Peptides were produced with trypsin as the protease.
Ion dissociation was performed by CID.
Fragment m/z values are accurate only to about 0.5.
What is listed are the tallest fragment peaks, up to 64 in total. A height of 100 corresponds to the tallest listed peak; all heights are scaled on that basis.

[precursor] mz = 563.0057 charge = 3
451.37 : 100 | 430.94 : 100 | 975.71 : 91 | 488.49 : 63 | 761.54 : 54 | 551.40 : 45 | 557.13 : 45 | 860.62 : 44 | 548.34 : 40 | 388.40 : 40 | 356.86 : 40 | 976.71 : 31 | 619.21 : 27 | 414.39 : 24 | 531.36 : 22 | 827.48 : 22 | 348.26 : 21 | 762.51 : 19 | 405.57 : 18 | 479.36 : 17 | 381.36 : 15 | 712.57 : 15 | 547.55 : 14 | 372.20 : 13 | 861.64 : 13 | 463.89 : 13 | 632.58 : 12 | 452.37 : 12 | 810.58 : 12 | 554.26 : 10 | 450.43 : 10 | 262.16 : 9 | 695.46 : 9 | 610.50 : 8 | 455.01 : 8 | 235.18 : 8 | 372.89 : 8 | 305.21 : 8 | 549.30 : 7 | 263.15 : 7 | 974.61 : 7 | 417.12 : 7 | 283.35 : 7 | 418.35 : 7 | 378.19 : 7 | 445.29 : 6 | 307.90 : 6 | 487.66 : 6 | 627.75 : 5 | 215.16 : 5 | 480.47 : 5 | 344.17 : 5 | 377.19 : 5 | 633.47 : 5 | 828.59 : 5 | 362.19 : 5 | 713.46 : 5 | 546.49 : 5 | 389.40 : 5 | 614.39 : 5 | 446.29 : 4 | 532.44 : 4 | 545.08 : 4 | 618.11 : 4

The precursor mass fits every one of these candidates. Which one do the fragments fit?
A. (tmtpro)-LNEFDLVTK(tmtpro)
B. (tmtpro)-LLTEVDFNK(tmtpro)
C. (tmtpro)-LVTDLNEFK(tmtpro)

Option B: (tmtpro)-LLTEVDFNK(tmtpro). b and y ions matched in the spectrum: 3 for A, 13 for B and 3 for C.

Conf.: 99%
Annotation:
* 451.37 = y1
* 430.94 = b5^2
* 975.71 = b6
* 488.49 = b6^2
* 761.54 = b4
* 557.13 = prec-H2O^3
* 860.62 = b5
* 356.86 = y3^2
* 976.71 = b6 13C
* 619.21 = b8^2
* 414.39 = y4^2
* 531.36 = b2
* 827.48 = y4
* 762.51 = b4 13C
* 479.36 = b6-H2O^2
* 381.36 = b4^2
* 712.57 = y3
* 372.20 = b4-H2O^2
* 861.64 = b5 13C
* 463.89 = y5^2
* 632.58 = b3
* 452.37 = y1 13C
* 695.46 = y3-NH3
* 455.01 = y5-H2O^2
* 283.35 = y2^2
* 633.47 = b3 13C
* 828.59 = y4 13C
* 713.46 = y3 13C
* 614.39 = b3-H2O
* 532.44 = b2 13C